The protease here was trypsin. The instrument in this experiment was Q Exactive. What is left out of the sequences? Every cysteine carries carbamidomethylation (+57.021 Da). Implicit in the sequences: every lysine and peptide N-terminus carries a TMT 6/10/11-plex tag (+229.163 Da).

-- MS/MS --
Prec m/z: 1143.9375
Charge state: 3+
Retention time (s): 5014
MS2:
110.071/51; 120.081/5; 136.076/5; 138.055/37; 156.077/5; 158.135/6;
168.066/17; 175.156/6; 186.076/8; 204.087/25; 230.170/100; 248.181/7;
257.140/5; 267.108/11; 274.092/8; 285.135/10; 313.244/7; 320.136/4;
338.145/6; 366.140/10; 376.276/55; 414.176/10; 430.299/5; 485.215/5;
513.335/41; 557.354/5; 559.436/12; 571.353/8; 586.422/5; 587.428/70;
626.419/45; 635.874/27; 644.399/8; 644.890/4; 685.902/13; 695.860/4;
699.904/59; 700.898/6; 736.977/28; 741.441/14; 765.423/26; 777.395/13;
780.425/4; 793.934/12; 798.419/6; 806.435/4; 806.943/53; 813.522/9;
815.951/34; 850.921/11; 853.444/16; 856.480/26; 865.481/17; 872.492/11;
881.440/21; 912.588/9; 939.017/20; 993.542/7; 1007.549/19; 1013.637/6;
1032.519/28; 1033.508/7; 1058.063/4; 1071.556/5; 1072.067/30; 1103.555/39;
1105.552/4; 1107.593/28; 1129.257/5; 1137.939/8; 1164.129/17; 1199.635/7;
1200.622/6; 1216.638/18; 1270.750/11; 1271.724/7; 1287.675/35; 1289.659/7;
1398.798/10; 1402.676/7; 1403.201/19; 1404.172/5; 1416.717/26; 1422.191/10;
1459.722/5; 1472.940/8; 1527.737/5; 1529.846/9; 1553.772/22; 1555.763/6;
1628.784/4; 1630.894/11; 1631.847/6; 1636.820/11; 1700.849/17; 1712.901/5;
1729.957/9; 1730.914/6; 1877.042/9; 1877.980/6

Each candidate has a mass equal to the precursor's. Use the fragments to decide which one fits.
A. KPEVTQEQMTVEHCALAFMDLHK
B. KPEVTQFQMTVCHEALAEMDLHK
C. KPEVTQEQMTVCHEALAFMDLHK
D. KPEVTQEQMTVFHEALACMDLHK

D. Counting the matched b and y ions gives 25 for A, 14 for B, 25 for C and 37 for D.

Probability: 0.99
What each peak is:
immonium H	110.071
immonium F	120.081
whole tag	230.170
internal FH-CO	257.140
internal HE	267.108
internal FH	285.135
internal HEA-H2O	320.136
internal HEA	338.145
y1	376.276
internal FHE	414.176
internal FHEA	485.215
y2	513.335
a1	559.436
b6++	571.353
b1	587.428
y3	626.419
b7++	635.874
b8++	699.904
y4	741.441
b9++	765.423
y11++	777.395
b10-H2O++	806.943
b3	813.522
b10++	815.951
y12++	850.921
b11-H2O++	856.480
b11++	865.481
y5	872.492
b4	912.588
b12++	939.017
b13++	1007.549
b5	1013.637
y6	1032.519
b14++	1072.067
y7	1103.555
b15++	1107.593
p-H2O+++	1137.939
b16++	1164.129
b17++	1199.635
y8	1216.638
b7	1270.750
y9	1287.675
b8	1398.798
y10	1416.717
y22++	1422.191
b9	1529.846
y11	1553.772
b10	1630.894
y12	1700.849
b11	1729.957
b12	1877.042